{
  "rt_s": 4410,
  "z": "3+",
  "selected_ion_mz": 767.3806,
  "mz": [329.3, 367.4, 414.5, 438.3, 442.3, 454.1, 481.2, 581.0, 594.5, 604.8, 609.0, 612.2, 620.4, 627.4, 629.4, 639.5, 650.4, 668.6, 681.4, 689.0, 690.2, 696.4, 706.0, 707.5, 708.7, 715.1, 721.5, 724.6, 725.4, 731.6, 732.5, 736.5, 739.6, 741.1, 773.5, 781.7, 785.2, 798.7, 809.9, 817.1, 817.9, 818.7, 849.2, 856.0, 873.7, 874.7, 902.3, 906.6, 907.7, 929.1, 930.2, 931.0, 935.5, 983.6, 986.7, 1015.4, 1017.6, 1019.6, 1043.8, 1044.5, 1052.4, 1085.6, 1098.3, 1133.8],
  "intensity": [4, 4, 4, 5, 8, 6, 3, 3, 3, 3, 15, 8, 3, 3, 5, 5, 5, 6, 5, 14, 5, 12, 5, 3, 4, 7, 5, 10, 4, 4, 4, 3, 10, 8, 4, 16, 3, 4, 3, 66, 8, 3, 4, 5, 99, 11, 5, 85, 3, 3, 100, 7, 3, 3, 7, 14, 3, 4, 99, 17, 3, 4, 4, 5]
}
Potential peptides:
  DVGGLILANAC(cam)GPC(cam)IGQWDRK [firm, 99%]
Elemental formula: C98H158N30O30S2; Theoretical neutral mass: 2299.1202 Da; Share of listed intensity explained: 74%; Bonds covered: 10 of 20; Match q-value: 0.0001; Source protein: Aconitate hydratase, mitochondrial (ACO2, Q8AYI3); Protein positions: 440-460; Species: Gallus gallus; Precursor neutral mass: 2299.120 Da; Order not shown by the fragments: D1-V2, G12-K21
Ion assignments: b4 = 329.3 | b5 = 442.3 | y10(2+) = 609.0 | b7 = 668.6 | y11(2+) = 689.0 | y19(3+) = 696.4 | b8-H2O = 721.5 | y12(2+) = 724.6 | b8 = 739.6 | y13(2+) = 781.7 | y14(2+) = 817.1 | y15(2+) = 873.7 | b10-H2O = 906.6 | b10-H2O+i = 907.7 | y16(2+) = 930.2 | y17(2+) = 986.7 | y18(2+) = 1015.4 | y19(2+) = 1043.8 | y8-H2O = 1044.5

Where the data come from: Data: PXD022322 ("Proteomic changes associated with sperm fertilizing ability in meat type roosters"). Sample organism: Gallus gallus. Experimental condition: material: spermatozoa. Digestion protease: trypsin. Spectra were acquired on LTQ Orbitrap Velos. The fragment scans are low resolution (about ±0.5 m/z).